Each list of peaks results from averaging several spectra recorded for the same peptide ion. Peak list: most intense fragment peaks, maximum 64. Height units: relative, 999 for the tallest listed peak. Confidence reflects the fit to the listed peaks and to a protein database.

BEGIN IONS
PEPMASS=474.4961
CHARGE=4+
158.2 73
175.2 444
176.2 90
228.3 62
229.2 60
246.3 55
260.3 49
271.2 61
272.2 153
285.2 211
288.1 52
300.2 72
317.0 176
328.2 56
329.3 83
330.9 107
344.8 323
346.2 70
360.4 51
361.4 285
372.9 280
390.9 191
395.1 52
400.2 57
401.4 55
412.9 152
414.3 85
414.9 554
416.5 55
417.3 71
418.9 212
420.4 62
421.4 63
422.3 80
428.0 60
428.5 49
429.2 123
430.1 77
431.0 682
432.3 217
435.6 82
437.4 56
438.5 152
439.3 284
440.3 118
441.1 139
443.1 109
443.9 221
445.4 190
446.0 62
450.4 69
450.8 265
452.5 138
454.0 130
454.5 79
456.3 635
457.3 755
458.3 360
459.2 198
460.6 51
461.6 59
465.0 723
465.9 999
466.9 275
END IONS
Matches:
- AGLHSGPC(+57.02)VAGVVGLTM(+15.99)PR, 55%
- other, 45%
Assignments:
175.2  y1
272.2  y2
418.9  y3

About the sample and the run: The sample is from Rattus norvegicus. These are CID spectra. MS2 resolution: low (0.5 m/z tolerance).